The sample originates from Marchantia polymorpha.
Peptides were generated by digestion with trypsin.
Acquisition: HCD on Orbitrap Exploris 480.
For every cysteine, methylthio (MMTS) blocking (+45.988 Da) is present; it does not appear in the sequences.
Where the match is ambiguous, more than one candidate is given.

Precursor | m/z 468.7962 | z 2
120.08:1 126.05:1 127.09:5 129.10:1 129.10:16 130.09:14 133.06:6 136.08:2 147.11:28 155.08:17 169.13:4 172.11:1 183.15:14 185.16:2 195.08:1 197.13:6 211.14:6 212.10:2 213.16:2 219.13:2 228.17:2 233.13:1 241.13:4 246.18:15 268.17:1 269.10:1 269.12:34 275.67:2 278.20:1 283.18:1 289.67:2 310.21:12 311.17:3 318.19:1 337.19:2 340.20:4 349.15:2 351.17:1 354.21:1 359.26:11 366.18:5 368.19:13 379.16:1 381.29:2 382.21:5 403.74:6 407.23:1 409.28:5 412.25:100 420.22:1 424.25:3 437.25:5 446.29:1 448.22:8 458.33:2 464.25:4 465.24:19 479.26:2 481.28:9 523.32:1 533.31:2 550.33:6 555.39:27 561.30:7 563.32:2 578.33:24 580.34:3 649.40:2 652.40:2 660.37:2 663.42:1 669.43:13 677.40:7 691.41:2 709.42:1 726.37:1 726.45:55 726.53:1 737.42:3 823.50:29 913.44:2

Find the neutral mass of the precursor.
Neutral mass: 935.578 Da; formula: (m/z − 1.00728) × 2.

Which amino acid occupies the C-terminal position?
Lysine, symbol K.

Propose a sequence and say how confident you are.
* LPGNPVIVK: 99%

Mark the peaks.
y(1) = 147.11, y(2) = 246.18, y(3) = 359.26, y(4) = 458.33, y(5) = 555.39, y(5) 2+ = 278.20, y(6) = 669.43, y(7) = 726.45, y(8) = 823.50, y(8) 2+ = 412.25, b(2) = 211.14, b(3) = 268.17, b(4) = 382.21, b(5) = 479.26, b(6) = 578.33, b(7) = 691.41, y(1)-H2O = 129.10, y(1)-NH3 = 130.09, y(2)-H2O = 228.17, y(6)-NH3 = 652.40, y(7)-NH3 = 709.42, y(8)-NH3 2+ = 403.74, b(6)-NH3 = 561.30, a(2) = 183.15, a(4) = 354.21, a(6) = 550.33, a(7) = 663.42, int. PG-CO = 127.09, int. PG = 155.08, int. PV-CO = 169.13, int. VI-CO = 185.16, int. PV = 197.13, int. NP = 212.10, int. VI = 213.16, int. PGN = 269.12, int. PVI = 310.21, int. NPV = 311.17, int. PGNP = 366.18, int. GNPV = 368.19, int. PVIV = 409.28, int. NPVI = 424.25, int. PGNPV = 465.24